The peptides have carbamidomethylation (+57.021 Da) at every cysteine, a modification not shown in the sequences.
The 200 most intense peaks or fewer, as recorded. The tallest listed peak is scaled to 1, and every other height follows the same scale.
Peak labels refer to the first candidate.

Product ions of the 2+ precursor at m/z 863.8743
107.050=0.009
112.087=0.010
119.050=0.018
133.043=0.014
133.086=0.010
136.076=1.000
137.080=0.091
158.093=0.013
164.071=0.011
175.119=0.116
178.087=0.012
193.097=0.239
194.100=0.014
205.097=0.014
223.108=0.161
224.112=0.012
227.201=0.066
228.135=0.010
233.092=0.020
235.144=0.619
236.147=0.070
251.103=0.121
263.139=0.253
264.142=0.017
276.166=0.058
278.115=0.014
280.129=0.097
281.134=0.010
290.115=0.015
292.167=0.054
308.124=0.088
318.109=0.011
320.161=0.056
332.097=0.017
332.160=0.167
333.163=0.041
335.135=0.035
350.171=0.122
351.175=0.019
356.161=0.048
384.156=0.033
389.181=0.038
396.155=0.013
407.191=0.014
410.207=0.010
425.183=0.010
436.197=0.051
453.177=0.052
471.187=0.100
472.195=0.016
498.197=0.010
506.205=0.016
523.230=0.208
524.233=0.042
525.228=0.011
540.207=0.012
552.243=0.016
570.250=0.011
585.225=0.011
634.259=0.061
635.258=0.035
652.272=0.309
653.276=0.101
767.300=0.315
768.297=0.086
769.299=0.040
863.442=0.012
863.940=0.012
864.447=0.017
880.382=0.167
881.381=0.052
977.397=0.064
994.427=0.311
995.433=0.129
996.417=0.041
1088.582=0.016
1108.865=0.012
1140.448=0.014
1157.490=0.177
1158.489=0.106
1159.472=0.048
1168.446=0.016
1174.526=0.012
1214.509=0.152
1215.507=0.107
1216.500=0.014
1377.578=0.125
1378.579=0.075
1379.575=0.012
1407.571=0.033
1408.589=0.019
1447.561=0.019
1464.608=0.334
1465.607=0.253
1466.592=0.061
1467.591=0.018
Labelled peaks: none made
Interpretation: no peptide assigned
Measured neutral mass: 1725.734 Da

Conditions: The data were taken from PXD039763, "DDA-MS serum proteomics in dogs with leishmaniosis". Sample origin: Canis lupus familiaris. Conditions of this sample: material: serum; extract: SCX elution 100 mM NH4HCO3. Proteolysis was carried out with trypsin. For these measurements the instrument was Q Exactive.